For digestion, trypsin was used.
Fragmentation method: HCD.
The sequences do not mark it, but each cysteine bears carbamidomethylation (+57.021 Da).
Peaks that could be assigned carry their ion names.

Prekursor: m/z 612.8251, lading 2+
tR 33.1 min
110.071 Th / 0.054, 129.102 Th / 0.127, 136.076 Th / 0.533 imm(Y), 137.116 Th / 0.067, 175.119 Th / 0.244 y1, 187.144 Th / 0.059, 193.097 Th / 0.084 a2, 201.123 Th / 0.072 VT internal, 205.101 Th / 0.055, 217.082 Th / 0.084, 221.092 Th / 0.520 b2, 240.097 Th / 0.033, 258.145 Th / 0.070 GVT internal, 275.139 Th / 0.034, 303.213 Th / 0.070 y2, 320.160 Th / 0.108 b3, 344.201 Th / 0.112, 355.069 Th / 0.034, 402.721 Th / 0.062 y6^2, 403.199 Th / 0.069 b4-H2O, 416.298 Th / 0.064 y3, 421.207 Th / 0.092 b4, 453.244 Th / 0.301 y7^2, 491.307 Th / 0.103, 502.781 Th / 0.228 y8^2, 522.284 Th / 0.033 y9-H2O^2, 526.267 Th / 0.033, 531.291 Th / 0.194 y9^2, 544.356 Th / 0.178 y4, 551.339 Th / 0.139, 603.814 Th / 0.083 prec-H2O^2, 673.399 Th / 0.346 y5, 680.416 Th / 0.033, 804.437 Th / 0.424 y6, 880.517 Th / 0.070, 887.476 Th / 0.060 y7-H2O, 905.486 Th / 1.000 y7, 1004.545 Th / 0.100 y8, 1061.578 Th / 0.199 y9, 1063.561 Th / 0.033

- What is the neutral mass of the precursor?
  1223.636 Da. Working: subtract the proton mass 1.00728 from the m/z, then multiply by 2.

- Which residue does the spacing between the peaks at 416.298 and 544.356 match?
  Gap: 128.058 | Match: glutamine (Q) | Residue mass: 128.059

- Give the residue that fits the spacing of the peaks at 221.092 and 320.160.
  The residue mass of valine (V) is 99.068, which matches the gap of 99.068.

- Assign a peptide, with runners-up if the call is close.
  YGVTMEQIKR
Estimated confidence: 99%

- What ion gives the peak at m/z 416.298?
  Ion y3 is the peak at m/z 416.298: the last 3 residues (IKR), charge 1+.

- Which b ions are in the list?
  b2, b3 and b4.